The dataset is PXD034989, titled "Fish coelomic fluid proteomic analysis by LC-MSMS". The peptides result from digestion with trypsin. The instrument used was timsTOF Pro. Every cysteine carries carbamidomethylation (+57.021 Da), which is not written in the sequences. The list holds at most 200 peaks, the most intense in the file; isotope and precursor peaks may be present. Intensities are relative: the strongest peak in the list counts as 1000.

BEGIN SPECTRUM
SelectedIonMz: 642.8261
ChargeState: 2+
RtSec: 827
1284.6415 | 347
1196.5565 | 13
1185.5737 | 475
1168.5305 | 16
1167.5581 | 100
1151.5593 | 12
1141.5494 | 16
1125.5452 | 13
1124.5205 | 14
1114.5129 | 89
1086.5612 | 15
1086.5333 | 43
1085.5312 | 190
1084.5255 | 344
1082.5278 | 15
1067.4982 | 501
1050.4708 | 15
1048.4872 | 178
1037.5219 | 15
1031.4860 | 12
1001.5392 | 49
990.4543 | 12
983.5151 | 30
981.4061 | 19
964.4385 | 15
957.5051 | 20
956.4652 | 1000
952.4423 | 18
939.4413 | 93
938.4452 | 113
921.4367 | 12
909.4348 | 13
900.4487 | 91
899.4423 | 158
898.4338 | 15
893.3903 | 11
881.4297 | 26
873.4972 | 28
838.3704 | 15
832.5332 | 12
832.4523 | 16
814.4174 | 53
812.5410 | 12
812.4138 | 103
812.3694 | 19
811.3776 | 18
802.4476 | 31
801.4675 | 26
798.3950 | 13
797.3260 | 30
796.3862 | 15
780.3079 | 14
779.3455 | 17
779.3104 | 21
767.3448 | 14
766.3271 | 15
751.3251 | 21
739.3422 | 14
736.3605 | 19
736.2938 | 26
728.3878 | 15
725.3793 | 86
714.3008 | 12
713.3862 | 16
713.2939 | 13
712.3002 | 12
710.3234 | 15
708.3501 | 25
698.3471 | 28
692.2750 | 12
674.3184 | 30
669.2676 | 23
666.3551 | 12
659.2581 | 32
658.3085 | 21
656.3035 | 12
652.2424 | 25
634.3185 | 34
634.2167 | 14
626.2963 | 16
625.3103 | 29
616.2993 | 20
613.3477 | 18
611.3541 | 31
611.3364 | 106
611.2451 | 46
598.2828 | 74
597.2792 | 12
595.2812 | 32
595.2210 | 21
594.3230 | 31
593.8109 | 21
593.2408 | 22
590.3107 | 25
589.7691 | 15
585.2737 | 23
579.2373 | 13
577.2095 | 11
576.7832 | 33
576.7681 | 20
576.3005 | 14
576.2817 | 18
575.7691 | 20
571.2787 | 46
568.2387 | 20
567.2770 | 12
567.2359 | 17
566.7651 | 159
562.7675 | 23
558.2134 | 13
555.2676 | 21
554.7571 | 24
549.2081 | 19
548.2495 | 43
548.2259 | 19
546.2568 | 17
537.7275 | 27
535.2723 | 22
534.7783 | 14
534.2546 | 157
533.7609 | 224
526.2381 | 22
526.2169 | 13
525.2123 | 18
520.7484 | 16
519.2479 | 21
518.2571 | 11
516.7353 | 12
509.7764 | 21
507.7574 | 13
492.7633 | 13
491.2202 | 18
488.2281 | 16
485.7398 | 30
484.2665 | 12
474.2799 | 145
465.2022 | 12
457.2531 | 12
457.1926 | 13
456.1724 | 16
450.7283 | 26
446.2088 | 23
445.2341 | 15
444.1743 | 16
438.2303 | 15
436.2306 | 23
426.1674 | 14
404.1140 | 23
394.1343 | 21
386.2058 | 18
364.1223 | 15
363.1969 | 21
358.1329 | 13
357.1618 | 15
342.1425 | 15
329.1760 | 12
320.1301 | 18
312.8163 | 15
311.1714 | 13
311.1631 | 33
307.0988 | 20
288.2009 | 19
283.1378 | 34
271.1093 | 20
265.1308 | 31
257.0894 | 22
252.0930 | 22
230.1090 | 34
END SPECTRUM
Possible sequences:
  VTQGSSNHWLR, probability 99%
Elemental formula: C55H85N19O17
Calculated monoisotopic mass: 1283.6371 Da
Mass error: +0.4 ppm
Bonds covered: 9 of 10
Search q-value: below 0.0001
Neutral mass: 1283.638 Da
Assigned peaks: y2 288.2009, b3-H2O 311.1714, b3 329.1760, y5++ 363.1969, b4 386.2058, y3-NH3 457.2531, y3 474.2799, y9-H2O++ 533.7609, y9-NH3++ 534.2546, y4-NH3 594.3230, y4 611.3364, p-NH3++ 634.3185, b7-H2O 656.3035, b7 674.3184, y5-NH3 708.3501, y5 725.3793, b8 811.3776, y6 812.4138, y7-H2O 881.4297, y7 899.4423, y7 isotope 900.4487, y8-H2O 938.4452, y8-H2O isotope 939.4413, y8 956.4652, y9-NH3 1067.4982, y9 1084.5255, y9 isotope 1085.5312, y9 2nd isotope 1086.5333, y10-H2O 1167.5581, y10-NH3 1168.5305, y10 1185.5737, p 1284.6415